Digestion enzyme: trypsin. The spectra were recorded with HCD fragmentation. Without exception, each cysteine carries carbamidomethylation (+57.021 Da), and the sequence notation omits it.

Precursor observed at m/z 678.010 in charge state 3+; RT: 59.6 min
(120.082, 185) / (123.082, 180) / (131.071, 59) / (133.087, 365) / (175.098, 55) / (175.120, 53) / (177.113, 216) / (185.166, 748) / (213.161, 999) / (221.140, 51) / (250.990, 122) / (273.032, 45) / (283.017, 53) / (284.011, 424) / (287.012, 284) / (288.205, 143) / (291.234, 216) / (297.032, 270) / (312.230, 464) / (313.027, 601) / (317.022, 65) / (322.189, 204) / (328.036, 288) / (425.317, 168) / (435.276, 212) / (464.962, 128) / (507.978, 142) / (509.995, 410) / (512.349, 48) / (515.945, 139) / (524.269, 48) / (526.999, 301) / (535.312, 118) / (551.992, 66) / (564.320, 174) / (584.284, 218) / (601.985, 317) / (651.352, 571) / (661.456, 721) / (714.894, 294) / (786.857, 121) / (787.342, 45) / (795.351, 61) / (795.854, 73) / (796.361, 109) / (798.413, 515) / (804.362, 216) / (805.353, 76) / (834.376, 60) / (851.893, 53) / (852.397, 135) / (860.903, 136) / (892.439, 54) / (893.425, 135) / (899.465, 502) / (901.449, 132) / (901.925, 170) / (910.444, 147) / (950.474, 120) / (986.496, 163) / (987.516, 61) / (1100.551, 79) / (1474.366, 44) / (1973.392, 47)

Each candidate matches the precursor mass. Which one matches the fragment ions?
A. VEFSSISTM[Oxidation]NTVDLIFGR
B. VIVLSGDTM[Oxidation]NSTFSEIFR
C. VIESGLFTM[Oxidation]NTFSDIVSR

B. Matched b and y ions by option: 1 for A, 16 for B and 3 for C.

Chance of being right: 99%
Interpreted peaks: {"175.120": "y1+", "322.189": "y2+", "435.276": "y3+", "564.320": "y4+", "651.352": "y5+", "798.413": "y6+", "899.465": "y7+", "986.496": "y8+", "1100.551": "y9+", "804.362": "y14++", "860.903": "y15++", "910.444": "y16++", "213.161": "b2+", "312.230": "b3+", "425.317": "b4+", "512.349": "b5+", "795.351": "y14-H2O++", "795.854": "y14-NH3++", "851.893": "y15-H2O++", "852.397": "y15-NH3++", "901.925": "y16-NH3++", "185.166": "a2+", "120.082": "immonium F", "796.361": "y14-NH3++ iso1"}